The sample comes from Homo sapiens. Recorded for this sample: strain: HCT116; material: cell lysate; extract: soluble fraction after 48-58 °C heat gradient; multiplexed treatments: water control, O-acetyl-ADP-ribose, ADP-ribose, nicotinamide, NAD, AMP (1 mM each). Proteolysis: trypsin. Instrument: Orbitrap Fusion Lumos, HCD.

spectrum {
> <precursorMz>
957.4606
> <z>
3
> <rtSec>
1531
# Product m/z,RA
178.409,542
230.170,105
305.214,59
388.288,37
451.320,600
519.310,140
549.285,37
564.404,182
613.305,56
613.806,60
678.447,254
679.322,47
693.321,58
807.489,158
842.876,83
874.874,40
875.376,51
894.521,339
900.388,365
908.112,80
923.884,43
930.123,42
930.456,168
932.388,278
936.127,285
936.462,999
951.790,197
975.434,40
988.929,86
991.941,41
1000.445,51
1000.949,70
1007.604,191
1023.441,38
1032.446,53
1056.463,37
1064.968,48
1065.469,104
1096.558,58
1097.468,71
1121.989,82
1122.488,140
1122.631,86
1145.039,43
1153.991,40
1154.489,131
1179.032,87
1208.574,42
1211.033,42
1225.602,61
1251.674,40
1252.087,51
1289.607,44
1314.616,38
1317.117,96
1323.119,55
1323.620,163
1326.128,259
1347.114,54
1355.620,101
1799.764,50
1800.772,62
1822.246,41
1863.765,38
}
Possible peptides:
* (tmtpro)-VDREYEEC(cam)M(ox)SEDLSENIK(tmtpro)	0.99
Modifications: a TMTpro tag on the N-terminus, carbamidomethylation on C8, oxidation on M9 and a TMTpro tag on K18
Elemental formula: C107[13C]14H194N26[15N]4O45S2
Calculated monoisotopic mass: 2869.3607 Da
Intensity explained: 45%
Cleavages seen: 12 of 17
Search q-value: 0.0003
Organism: Homo sapiens
Neutral mass: 2869.360 Da
Peaks accounted for:
whole tag 305.214
y1 451.320
b2 519.310
y2 564.404
b7++ 613.305
b7++ M+1 613.806
y3 678.447
b8++ 693.321
y4 807.489
b11++ 874.874
b11++ M+1 875.376
y5 894.521
b12++ 932.388
precursor-CH4SO+++ 936.127
precursor-NH3+++ 951.790
b13++ 988.929
y6 1007.604
b14-H2O++ 1023.441
b14++ 1032.446
b6 1096.558
y7 1122.631
b16++ 1153.991
b7-NH3 1208.574
b7 1225.602
y8 1251.674
b12-CH4SO 1799.764
b12-CH4SO M+1 1800.772
b12 1863.765